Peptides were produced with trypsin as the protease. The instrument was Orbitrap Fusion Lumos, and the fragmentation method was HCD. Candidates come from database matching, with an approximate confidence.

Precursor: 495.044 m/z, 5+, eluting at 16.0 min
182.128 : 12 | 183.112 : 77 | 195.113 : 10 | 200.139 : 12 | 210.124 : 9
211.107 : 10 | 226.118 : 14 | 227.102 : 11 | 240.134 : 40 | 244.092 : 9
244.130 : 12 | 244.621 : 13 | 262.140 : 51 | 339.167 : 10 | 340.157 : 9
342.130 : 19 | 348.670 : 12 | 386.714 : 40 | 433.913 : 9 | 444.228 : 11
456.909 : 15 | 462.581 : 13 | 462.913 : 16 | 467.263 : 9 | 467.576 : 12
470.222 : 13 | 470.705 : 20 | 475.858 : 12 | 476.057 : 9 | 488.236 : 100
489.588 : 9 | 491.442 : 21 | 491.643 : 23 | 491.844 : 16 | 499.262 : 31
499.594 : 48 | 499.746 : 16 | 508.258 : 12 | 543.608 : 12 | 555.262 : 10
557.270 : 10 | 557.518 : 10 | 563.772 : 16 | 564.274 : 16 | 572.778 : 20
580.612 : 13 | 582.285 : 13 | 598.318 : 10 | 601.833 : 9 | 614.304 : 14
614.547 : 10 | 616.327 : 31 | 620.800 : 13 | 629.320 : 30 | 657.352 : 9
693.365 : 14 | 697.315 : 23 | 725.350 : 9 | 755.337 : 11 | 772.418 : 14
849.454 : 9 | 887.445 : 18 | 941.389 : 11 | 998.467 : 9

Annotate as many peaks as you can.
y2 = 262.140; y4 = 488.236; y4^2+ = 244.621; y5 = 616.327; y7 = 772.418; y7^2+ = 386.714; y8 = 887.445; y8^2+ = 444.228; y9^2+ = 508.258; y10^2+ = 572.778; y11^2+ = 629.320; y12^2+ = 693.365; y12^3+ = 462.581; y14^3+ = 543.608; y2-H2O = 244.130; y4-H2O = 470.222; y5-H2O = 598.318; y9-NH3 = 998.467; y9-NH3^2+ = 499.746; y10-H2O^2+ = 563.772; y11-NH3^2+ = 620.800; b2-H2O = 210.124; b2-NH3 = 211.107; b4-H2O = 467.263; b5-NH3 = 582.285; b6-NH3 = 697.315; b6-H2O^2+ = 348.670; b8-NH3 = 941.389; b8-H2O^2+ = 470.705; a2 = 200.139; parent-H2O^5+ = 491.442; parent-NH3^5+ = 491.643; internal PE = 227.102; internal DQ = 244.092; internal PED = 342.130; y12^3+ M+1 = 462.913; parent-NH3^5+ M+1 = 491.844; y10-H2O^2+ M+1 = 564.274

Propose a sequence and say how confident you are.
* QVEKNDEDQKIEQDGVKPEDK, 99%